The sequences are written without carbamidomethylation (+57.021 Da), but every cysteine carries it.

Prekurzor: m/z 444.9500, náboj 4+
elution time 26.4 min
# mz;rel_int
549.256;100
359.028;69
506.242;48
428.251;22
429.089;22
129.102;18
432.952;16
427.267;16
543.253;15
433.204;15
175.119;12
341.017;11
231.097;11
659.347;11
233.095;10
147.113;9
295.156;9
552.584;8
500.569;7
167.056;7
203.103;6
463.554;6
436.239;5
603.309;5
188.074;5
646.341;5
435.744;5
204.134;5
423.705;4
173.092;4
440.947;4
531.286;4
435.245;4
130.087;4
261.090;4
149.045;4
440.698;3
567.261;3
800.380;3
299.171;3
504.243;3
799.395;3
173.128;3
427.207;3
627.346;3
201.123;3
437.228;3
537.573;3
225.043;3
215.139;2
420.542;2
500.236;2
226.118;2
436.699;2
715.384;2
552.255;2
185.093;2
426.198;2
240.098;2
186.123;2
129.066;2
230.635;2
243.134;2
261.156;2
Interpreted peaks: 175.119 y1, 230.635 y3(2+), 233.095 a2, 261.090 b2, 295.156 y4(2+), 420.542 y9(3+), 423.705 y6(2+), 440.698 parent-NH3(4+), 440.947 parent-NH3(4+)+i, 463.554 y10(3+), 506.242 y11(3+), 543.253 y8-H2O(2+), 549.256 y12(3+), 552.255 y8(2+)
Interpretation: MEQERQEQEERER, probable
Elemental formula: C68H113N25O29S | Explained intensity: 38% | Taxon: Homo sapiens | Order not shown by the fragments: Q6-E7, Q8-E9, R11-E12

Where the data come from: Organism(s): Homo sapiens. Conditions of this sample: material: glioblastoma cell line cells. Ions fragmented via HCD.